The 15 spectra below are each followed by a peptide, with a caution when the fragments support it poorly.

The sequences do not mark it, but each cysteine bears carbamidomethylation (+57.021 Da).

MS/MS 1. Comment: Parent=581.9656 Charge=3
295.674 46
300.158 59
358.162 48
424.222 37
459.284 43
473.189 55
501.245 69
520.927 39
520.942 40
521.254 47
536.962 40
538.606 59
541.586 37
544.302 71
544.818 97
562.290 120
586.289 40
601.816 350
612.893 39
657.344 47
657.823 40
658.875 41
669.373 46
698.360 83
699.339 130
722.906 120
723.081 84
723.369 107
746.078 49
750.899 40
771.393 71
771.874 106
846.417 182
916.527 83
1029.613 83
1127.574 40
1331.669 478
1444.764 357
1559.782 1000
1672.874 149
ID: AIDLEDIKFHQCVR
Confidence: very strong, 99%
Theoretical neutral mass: 1742.8774 Da
What each peak is:
| m/z | ion |
|---|---|
| 300.16 | b3 |
| 544.30 | y8++ |
| 562.29 | y4 |
| 601.82 | y9++ |
| 657.82 | y10-NH3++ |
| 699.34 | y5 |
| 771.39 | y12-H2O++ |
| 771.87 | y12-NH3++ |
| 846.42 | y6 |
| 1331.67 | y10 |
| 1444.76 | y11 |
| 1559.78 | y12 |
| 1672.87 | y13 |

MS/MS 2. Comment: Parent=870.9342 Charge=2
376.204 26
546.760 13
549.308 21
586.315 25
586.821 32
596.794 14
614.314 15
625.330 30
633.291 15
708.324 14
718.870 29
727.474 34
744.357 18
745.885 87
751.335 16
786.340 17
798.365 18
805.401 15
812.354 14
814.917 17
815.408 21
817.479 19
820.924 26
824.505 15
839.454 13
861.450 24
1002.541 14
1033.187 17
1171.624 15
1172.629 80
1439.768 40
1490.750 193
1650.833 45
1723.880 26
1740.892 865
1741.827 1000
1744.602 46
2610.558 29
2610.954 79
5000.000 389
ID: LHPDQEGFSKQEAVR
Confidence: weak, 60%
Also possible: SKGFGSGSPGNSSKDLSK with an M+1 precursor - very weak, 5%; something unlisted - very weak, 35%
Different peptides fit this precursor.
What each peak is (best match):
| m/z | ion |
|---|---|
| 805.40 | y14-H2O++ |
| 1490.75 | y13 |

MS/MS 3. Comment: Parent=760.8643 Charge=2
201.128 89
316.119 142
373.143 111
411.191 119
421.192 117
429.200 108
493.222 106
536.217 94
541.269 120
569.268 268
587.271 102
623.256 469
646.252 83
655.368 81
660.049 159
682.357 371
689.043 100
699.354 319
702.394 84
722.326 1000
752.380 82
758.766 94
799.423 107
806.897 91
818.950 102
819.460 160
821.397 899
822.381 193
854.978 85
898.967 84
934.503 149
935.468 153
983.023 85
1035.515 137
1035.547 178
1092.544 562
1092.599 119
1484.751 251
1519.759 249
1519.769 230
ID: EADLGTLVVSDMDR
Confidence: very strong, 99%
Theoretical neutral mass: 1519.7188 Da
What each peak is:
| m/z | ion |
|---|---|
| 316.12 | b3 |
| 411.19 | y7++ |
| 421.19 | y3 |
| 429.20 | b4 |
| 536.22 | y4 |
| 569.27 | b6-H2O |
| 587.27 | b6 |
| 623.26 | y5 |
| 682.36 | b7-H2O |
| 722.33 | y6 |
| 799.42 | b8 |
| 821.40 | y7 |
| 1035.52 | y9 |
| 1092.54 | y10 |

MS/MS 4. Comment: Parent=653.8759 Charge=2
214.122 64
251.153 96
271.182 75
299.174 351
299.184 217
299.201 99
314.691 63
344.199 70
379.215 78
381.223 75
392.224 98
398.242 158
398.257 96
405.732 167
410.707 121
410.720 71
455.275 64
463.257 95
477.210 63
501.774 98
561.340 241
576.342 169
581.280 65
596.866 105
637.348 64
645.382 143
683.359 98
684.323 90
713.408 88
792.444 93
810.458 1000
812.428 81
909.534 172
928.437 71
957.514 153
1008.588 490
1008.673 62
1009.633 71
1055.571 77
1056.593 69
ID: NAIVVPHIASASK
Confidence: very strong, 99%
Theoretical neutral mass: 1305.7405 Da
What each peak is:
| m/z | ion |
|---|---|
| 251.15 | int. HI |
| 271.18 | a3 |
| 299.17 | b3 |
| 381.22 | b4-NH3 |
| 392.22 | y4 |
| 398.24 | b4 |
| 405.73 | y8++ |
| 455.28 | y9++ |
| 463.26 | y5 |
| 561.34 | y11++ |
| 576.34 | y6 |
| 596.87 | y12++ |
| 645.38 | precursor-NH3++ |
| 713.41 | y7 |
| 792.44 | y8-H2O |
| 810.46 | y8 |
| 909.53 | y9 |
| 1008.59 | y10 |
| 1056.59 | b11-NH3 |

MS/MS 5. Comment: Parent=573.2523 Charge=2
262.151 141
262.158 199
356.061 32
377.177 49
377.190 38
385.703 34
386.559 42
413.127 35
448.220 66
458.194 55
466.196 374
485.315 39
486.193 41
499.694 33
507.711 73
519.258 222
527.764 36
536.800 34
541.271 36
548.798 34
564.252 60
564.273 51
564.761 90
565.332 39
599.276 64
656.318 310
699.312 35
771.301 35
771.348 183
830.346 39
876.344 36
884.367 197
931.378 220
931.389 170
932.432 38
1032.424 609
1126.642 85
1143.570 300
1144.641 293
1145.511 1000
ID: ITCDHAADSR
Confidence: very strong, 99%
Theoretical neutral mass: 1144.4931 Da
What each peak is:
| m/z | ion |
|---|---|
| 262.15 | y2 |
| 377.18 | y3 |
| 413.13 | int. CDH |
| 448.22 | y4 |
| 466.20 | y8++ |
| 507.71 | y9-H2O++ |
| 519.26 | y5 |
| 564.25 | precursor-H2O++ |
| 656.32 | y6 |
| 771.35 | y7 |
| 884.37 | b8 |
| 931.38 | y8 |
| 1032.42 | y9 |
| 1145.51 | precursor |

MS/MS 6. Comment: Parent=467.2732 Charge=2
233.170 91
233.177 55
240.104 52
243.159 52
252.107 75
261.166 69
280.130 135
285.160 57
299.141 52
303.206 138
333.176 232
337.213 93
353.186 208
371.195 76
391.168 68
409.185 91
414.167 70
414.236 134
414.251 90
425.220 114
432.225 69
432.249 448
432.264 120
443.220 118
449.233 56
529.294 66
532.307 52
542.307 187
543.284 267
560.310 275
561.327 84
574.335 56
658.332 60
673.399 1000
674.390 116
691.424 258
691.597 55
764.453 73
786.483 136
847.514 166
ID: FLEIGNLK
Confidence: weak, 60%
Also possible: something unlisted - weak, 40%
What each peak is:
| m/z | ion |
|---|---|
| 414.24 | y4-NH3 |
| 542.31 | b5-H2O |
| 560.31 | b5 |
| 673.40 | y6 |
| 786.48 | y7 |

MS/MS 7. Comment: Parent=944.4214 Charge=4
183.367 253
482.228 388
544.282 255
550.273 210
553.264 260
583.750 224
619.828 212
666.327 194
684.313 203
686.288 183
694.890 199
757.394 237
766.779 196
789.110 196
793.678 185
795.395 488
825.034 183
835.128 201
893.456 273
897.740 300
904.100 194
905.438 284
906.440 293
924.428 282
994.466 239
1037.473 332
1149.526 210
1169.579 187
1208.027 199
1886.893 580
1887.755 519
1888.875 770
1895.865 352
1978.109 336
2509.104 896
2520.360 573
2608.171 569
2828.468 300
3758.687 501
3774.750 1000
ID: GSDGEAHRESTGTVTTTDDHIEDPVTAAEEIAFCR
Confidence: weak, 60%
Also possible: something unlisted - weak, 40%
What each peak is:
| m/z | ion |
|---|---|
| 482.23 | y3 |
| 553.26 | y4 |
| 583.75 | b12-H2O++ |
| 684.31 | b14-NH3++ |
| 795.40 | y6 |
| 906.44 | y7-H2O |
| 924.43 | y7 |
| 1149.53 | y10-H2O |
| 2509.10 | b24 |
| 2608.17 | b25 |
| 3774.75 | precursor |

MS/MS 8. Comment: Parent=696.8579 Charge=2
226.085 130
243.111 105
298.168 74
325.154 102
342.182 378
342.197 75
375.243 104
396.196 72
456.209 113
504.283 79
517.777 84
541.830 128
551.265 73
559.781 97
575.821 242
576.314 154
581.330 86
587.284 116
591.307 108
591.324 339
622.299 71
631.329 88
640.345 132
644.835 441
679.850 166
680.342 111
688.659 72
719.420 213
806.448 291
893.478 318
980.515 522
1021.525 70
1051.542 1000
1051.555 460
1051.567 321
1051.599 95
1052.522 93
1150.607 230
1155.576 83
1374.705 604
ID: NQVASSSKSESLR
Confidence: very strong, 99%
Theoretical neutral mass: 1391.7005 Da
What each peak is:
| m/z | ion |
|---|---|
| 226.09 | b2-NH3 |
| 243.11 | b2 |
| 325.15 | b3-NH3 |
| 342.18 | b3 |
| 375.24 | y3 |
| 396.20 | b4-NH3 |
| 504.28 | y4 |
| 575.82 | y11++ |
| 587.28 | b6 |
| 591.31 | y5 |
| 631.33 | y12-NH3++ |
| 719.42 | y6 |
| 806.45 | y7 |
| 893.48 | y8 |
| 980.52 | y9 |
| 1051.54 | y10 |
| 1150.61 | y11 |

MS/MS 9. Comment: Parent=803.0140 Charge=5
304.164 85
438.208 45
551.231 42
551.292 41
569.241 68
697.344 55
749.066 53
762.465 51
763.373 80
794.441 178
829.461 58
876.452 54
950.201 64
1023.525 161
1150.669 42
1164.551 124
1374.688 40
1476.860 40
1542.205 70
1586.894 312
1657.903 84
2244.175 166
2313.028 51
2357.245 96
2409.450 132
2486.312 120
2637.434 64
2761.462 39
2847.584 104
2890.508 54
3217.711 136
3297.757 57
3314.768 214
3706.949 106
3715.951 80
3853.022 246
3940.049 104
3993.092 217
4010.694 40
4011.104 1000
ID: ASHDSAKPPGSEPILFRQPTAGLQFQQVFLKDTDER
Confidence: strong, 90%
Theoretical neutral mass: 4010.0286 Da
Source protein: Stromal processing peptidase, chloroplastic (SPP, Q9FIH8)
Taxon: Arabidopsis thaliana
What each peak is:
| m/z | ion |
|---|---|
| 304.16 | y2 |
| 551.23 | b6-H2O |
| 569.24 | b6 |
| 697.34 | b7 |
| 749.07 | b22+++ |
| 763.37 | y6 |
| 876.45 | y7 |
| 1023.53 | y8 |
| 1164.55 | b12 |
| 1374.69 | b14 |
| 1657.90 | y29++ |
| 2486.31 | b24 |
| 2637.43 | y22 |
| 2761.46 | b26 |
| 2847.58 | y24 |
| 3217.71 | y28 |
| 3297.76 | y29-NH3 |
| 3314.77 | y29 |
| 3715.95 | y33 |
| 3853.02 | y34 |
| 3940.05 | y35 |
| 4011.10 | precursor |

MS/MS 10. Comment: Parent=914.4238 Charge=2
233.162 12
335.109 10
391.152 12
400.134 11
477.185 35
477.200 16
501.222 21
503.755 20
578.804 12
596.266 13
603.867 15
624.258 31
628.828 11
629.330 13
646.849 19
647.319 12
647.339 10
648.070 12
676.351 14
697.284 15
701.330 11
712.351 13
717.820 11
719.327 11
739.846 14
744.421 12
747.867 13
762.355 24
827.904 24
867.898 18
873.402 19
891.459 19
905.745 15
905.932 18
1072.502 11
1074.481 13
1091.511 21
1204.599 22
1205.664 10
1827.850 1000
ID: SSCAAFLSNKDENSAAR
Confidence: strong, 90%
Theoretical neutral mass: 1826.8217 Da
What each peak is:
| m/z | ion |
|---|---|
| 477.19 | b5 |
| 647.32 | y6 |
| 719.33 | b7-H2O |
| 873.40 | y8-NH3 |
| 1074.48 | y10-NH3 |
| 1091.51 | y10 |
| 1204.60 | y11 |

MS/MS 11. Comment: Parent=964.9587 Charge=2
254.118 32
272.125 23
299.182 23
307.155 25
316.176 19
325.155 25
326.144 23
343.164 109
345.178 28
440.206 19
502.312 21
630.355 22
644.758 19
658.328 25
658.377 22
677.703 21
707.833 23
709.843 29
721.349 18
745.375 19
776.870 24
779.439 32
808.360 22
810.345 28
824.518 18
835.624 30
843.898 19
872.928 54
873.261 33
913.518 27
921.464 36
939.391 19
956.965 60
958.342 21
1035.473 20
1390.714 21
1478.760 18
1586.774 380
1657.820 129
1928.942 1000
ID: SPSAPAFDYDVMFKEPK
Confidence: strong, 90%
Theoretical neutral mass: 1927.9026 Da
What each peak is:
| m/z | ion |
|---|---|
| 254.12 | b3-H2O |
| 272.13 | b3 |
| 325.16 | b4-H2O |
| 343.16 | b4 |
| 630.36 | y5-H2O |
| 658.33 | b7 |
| 709.84 | y11++ |
| 745.38 | y12++ |
| 872.93 | y15++ |
| 921.46 | y16++ |
| 1586.77 | y13 |
| 1657.82 | y14 |
| 1928.94 | precursor |

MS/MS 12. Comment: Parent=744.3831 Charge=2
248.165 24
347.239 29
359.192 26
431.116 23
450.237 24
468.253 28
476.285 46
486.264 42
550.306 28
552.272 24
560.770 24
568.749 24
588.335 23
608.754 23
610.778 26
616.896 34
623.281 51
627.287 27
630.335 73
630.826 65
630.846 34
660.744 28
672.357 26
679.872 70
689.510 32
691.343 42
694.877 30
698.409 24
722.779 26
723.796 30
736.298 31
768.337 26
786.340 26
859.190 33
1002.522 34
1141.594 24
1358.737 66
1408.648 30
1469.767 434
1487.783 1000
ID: EVKETGPDGVEVTK
Confidence: strong, 90%
Theoretical neutral mass: 1486.7515 Da
What each peak is:
| m/z | ion |
|---|---|
| 248.17 | y2 |
| 468.25 | b4-H2O |
| 486.26 | b4 |
| 630.34 | y12++ |
| 679.87 | y13++ |
| 1002.52 | y10 |
| 1358.74 | y13 |
| 1487.78 | precursor |

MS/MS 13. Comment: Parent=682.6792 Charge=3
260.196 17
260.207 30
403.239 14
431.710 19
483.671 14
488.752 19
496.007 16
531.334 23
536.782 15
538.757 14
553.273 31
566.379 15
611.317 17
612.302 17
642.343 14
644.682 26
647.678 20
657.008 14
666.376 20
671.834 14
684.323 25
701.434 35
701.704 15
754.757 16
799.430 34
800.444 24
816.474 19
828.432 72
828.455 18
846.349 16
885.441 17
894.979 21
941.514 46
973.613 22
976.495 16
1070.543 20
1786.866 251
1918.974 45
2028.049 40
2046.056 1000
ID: DADRVTGLLECDGIRDIK
Confidence: strong, 90%
Theoretical neutral mass: 2045.0212 Da
What each peak is:
| m/z | ion |
|---|---|
| 260.20 | y2 |
| 488.75 | y8++ |
| 531.33 | y4 |
| 553.27 | y9++ |
| 701.43 | y6 |
| 799.43 | y7-NH3 |
| 816.47 | y7 |
| 828.43 | b8 |
| 941.51 | b9 |
| 976.50 | y8 |
| 1070.54 | b10 |
| 1786.87 | b16 |
| 2046.06 | precursor |

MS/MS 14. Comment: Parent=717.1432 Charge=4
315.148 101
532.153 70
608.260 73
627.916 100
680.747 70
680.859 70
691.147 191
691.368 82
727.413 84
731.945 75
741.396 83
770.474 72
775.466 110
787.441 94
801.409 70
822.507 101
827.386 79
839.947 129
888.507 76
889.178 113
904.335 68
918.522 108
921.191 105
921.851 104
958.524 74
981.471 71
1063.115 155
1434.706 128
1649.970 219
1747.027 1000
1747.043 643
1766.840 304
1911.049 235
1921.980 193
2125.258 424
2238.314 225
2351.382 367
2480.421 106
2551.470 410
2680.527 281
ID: NAEAELLSKYPTSGVVLRPGFIYGKR
Confidence: strong, 90%
Theoretical neutral mass: 2864.5549 Da
What each peak is:
| m/z | ion |
|---|---|
| 741.40 | b7 |
| 1063.12 | y19++ |
| 1649.97 | y15 |
| 1747.03 | y16 |
| 1911.05 | b18-H2O |
| 2238.31 | y20 |
| 2351.38 | y21 |
| 2480.42 | y22 |
| 2551.47 | y23 |
| 2680.53 | y24 |

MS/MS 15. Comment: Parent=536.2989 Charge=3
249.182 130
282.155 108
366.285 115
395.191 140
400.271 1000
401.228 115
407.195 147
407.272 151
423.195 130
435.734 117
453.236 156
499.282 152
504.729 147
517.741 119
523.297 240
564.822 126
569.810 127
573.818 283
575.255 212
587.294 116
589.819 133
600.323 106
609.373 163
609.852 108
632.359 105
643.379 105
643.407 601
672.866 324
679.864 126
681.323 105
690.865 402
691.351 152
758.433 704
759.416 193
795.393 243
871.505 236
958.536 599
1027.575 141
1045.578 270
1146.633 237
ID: LIYATSSLDSGVPKR
Confidence: very strong, 99%
Theoretical neutral mass: 1605.8726 Da
What each peak is:
| m/z | ion |
|---|---|
| 400.27 | y3 |
| 523.30 | y10++ |
| 573.82 | y11++ |
| 600.32 | y12-H2O++ |
| 643.38 | y6 |
| 690.87 | y13++ |
| 758.43 | y7 |
| 871.51 | y8 |
| 958.54 | y9 |
| 1027.58 | y10-H2O |
| 1045.58 | y10 |
| 1146.63 | y11 |

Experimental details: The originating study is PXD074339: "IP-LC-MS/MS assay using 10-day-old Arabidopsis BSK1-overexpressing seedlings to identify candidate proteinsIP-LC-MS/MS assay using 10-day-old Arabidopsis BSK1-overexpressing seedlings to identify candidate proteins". The sample is from Arabidopsis thaliana. Sample conditions: material: seedlings; time: 10 days; extract: anti-GFP immunoprecipitation. The digesting enzyme was trypsin. Instrument: timsTOF Pro, CID.